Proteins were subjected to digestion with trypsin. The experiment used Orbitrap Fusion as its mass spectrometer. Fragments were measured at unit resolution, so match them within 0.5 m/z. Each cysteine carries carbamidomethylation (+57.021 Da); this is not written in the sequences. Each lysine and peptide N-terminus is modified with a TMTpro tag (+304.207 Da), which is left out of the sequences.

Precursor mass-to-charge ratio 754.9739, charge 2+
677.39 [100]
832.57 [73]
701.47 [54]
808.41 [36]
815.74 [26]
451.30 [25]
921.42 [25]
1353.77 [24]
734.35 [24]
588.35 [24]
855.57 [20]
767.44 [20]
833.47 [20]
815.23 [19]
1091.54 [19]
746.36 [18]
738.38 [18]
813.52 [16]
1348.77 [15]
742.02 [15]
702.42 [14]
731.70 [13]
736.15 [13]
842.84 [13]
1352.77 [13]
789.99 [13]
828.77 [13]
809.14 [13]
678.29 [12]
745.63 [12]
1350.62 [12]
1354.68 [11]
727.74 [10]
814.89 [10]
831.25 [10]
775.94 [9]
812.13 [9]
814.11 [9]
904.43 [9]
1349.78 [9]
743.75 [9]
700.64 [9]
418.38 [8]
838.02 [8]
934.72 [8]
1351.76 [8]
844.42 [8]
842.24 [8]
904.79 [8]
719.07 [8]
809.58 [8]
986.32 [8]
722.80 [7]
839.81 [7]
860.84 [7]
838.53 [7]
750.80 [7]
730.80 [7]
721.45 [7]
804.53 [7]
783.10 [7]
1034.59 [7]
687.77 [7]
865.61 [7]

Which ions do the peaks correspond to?
418.38	b1
451.30	y1
588.35	b3
677.39	y3
678.29	y3 M+1
701.47	b4
702.42	b4 M+1
804.53	a5
808.41	y4
832.57	b5
833.47	b5 M+1
904.43	y5-NH3
921.42	y5
1034.59	y6
1091.54	y7

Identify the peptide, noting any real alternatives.
LGLLMPEK
Reliability: very strong

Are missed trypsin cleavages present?
None were missed.

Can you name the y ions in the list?
y1, y3, y4, y5, y6 and y7.

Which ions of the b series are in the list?
b1, b3, b4 and b5.

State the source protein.
Xylosyltransferase 1 (XYLT1, F7H2Y6), residues 289 to 296; it is shared, with other genes numbering 1.